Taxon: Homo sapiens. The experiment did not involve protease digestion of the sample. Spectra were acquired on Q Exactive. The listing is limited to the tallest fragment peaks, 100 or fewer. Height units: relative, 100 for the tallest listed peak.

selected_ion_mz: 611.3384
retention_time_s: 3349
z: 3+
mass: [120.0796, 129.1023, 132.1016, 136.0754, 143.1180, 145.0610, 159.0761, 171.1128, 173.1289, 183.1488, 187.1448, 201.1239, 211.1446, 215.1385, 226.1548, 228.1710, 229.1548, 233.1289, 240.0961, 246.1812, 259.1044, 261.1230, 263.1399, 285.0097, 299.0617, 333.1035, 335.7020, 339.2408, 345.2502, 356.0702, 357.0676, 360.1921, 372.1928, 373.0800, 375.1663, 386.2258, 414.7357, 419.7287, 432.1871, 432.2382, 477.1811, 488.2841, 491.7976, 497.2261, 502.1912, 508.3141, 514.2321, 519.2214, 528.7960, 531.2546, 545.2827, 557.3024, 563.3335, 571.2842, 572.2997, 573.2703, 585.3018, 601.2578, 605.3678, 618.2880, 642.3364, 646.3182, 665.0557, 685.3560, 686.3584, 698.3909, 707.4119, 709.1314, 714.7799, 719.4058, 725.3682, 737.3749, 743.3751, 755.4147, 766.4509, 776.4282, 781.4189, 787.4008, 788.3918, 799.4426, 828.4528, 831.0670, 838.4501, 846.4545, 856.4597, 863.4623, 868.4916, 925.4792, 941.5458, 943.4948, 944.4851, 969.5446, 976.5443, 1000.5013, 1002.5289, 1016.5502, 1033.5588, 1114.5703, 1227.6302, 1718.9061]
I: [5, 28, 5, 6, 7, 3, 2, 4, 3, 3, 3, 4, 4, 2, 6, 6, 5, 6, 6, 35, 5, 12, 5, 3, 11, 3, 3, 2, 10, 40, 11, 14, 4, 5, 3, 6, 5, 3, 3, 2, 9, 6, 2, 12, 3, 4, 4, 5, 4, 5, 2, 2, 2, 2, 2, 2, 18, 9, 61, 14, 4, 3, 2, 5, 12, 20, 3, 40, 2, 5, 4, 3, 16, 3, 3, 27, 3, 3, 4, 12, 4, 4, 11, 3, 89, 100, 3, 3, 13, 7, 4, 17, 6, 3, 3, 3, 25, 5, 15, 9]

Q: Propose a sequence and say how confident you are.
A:
- LPKMDITGLSGNPYVKV (very high, 99%)

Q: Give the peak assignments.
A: 246.1812 [y2] | 345.2502 [y3] | 173.1289 [y3++] | 508.3141 [y4] | 605.3678 [y5] | 719.4058 [y6] | 776.4282 [y7] | 863.4623 [y8] | 432.2382 [y8++] | 976.5443 [y9] | 1033.5588 [y10] | 1718.9061 [y16] | 211.1446 [b2] | 339.2408 [b3] | 585.3018 [b5] | 698.3909 [b6] | 799.4426 [b7] | 856.4597 [b8] | 969.5446 [b9] | 528.7960 [b10++] | 557.3024 [b11++] | 1227.6302 [b12] | 228.1710 [y2-H2O] | 229.1548 [y2-NH3] | 1016.5502 [y10-NH3] | 781.4189 [b7-H2O] | 838.4501 [b8-H2O] | 419.7287 [b8-H2O++] | 183.1488 [a2] | 941.5458 [a9] | 143.1180 [internal GL-CO] | 145.0610 [internal SG] | 159.0761 [internal TG] | 171.1128 [internal GL] | 187.1448 [internal IT-CO] | 201.1239 [internal LS] | 215.1385 [internal IT] | 226.1548 [internal PK] | 233.1289 [internal PY-CO] | 259.1044 [internal SGN] | 261.1230 [internal PY] | 263.1399 [internal YV] | 360.1921 [internal PYV] | 375.1663 [internal NPY] | 432.1871 [internal GNPY] | 488.2841 [internal PYVK] | 686.3584 [internal PKMDIT] | 136.0754 [imm. Y]

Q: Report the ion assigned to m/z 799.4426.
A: For m/z 799.4426, the assignment is b7: the first 7 residues (LPKMDIT), charge 1+.